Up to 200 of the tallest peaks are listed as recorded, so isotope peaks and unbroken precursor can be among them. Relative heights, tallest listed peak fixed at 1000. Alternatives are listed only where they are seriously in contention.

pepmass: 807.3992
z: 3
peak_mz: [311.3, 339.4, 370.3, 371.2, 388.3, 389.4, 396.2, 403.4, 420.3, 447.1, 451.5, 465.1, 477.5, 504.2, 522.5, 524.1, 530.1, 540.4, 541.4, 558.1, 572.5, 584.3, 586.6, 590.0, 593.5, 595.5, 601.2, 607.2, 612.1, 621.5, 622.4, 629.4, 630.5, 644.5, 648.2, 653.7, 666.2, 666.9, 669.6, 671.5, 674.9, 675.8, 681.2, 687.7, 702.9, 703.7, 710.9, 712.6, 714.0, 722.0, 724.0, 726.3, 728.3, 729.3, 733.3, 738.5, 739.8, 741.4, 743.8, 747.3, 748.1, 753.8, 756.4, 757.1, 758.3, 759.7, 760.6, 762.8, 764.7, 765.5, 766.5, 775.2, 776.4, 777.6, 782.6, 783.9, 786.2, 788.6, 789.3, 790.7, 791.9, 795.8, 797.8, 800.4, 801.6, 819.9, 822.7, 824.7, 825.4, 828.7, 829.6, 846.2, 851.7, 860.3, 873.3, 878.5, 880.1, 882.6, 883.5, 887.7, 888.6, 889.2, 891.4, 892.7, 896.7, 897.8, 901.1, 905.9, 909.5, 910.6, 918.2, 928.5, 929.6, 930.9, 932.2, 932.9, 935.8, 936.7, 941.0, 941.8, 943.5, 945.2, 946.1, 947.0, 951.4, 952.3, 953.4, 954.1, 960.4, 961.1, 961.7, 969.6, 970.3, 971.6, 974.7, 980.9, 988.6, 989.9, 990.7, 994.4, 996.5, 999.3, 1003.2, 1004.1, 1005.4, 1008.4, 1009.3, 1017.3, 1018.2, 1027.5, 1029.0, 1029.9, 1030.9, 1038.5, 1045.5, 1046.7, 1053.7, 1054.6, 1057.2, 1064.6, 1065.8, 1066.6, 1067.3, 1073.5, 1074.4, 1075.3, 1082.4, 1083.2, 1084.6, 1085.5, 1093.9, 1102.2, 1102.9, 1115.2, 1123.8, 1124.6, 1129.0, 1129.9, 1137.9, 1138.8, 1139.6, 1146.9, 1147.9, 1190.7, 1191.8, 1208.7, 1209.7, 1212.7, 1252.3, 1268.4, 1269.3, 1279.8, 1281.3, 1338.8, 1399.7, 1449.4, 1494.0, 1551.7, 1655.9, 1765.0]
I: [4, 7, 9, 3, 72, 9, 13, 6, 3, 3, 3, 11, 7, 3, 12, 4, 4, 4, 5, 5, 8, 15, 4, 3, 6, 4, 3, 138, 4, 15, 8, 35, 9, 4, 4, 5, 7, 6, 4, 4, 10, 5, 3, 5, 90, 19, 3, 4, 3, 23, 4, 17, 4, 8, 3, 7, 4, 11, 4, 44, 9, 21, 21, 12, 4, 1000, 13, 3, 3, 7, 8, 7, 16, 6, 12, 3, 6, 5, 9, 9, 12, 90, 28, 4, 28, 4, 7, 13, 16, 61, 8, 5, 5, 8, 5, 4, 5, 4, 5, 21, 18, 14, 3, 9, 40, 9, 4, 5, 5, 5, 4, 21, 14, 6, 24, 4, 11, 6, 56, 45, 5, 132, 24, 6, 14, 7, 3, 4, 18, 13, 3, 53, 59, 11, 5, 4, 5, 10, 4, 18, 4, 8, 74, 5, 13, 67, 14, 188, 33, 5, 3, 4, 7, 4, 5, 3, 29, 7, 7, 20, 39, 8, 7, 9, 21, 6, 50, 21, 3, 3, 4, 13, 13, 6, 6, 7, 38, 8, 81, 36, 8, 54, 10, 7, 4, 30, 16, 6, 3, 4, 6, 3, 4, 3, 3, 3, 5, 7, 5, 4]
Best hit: GSP(+15.99)GPAGPK(+15.99)GSPGEAGRP(+15.99)GEAGLP(+15.99)GAK (prob. 75%); alternatively GSPGP(+15.99)AGPK(+15.99)GSPGEAGRP(+15.99)GEAGLP(+15.99)GAK (prob. 15%)
Protein: Collagen alpha-1(I) chain (COL1A1, P02452) | Residues: 512-538 | Species: Homo sapiens | Observed mass: 2419.176 Da
Explained peaks for the first candidate: y4 (388.3), y7 (629.4), y10 (928.5), y13(2+) (607.2), y20(2+) (941.0), y21(2+) (969.6), y23(2+) (1053.7), y23(3+) (702.9), y24(2+) (1082.4), y24(3+) (722.0), y25(3+) (759.7), b14 (1208.7), b17(2+) (747.3), b20(2+) (896.7), b23(2+) (1017.3), b26(2+) (1137.9), b20-18(2+) (887.7), b24-18(2+) (1064.6), prec-18(3+) (801.6), y4 iso1 (389.4), y7 iso1 (630.5), y10 iso1 (929.6), b14 iso1 (1209.7)

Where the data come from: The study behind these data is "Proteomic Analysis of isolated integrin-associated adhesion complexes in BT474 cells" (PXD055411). Sample from Homo sapiens. Spectrometer: LTQ FT. MS2 resolution: low (0.5 m/z tolerance).